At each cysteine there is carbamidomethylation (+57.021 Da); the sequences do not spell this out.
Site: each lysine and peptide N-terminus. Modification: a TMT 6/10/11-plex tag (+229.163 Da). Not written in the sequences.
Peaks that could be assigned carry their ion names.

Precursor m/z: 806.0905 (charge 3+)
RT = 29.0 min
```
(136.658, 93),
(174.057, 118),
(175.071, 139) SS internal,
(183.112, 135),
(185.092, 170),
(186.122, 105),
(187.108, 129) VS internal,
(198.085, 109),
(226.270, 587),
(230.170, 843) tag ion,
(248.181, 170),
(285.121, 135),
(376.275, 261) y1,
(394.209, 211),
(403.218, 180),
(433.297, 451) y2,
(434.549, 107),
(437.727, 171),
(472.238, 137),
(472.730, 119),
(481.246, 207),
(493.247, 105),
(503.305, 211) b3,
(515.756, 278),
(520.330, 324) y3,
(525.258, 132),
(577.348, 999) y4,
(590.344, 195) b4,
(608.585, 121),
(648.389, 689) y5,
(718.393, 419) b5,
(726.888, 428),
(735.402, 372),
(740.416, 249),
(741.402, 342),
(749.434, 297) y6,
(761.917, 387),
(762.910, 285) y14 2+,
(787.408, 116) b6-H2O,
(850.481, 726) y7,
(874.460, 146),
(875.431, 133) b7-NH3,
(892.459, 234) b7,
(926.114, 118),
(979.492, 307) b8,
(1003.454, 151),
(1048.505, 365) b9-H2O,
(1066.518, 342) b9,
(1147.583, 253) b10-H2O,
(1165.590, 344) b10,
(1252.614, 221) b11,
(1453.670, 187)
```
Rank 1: SVSSQSSSSVSSQVTTAGSGK
Confidence: near certain
Mods: only the fixed ones
Monoisotopic mass: 2415.2495 Da
Explained intensity: 59%
Bond coverage: 15 of 20
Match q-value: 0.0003
Observed mass: 2415.250 Da

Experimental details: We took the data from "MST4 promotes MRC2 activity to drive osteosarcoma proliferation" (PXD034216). Taxonomy: Homo sapiens. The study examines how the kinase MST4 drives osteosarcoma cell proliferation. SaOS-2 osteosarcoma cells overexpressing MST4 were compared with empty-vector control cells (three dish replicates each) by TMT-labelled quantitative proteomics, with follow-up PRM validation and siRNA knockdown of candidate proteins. Sample details: strain: SaOS-2; material: osteosarcoma cells; tmt mix: MST4 overexpression and empty vector control, three replicates each. Digestion of the proteins employed trypsin. Fragmentation was carried out by HCD, with Orbitrap Fusion as the instrument.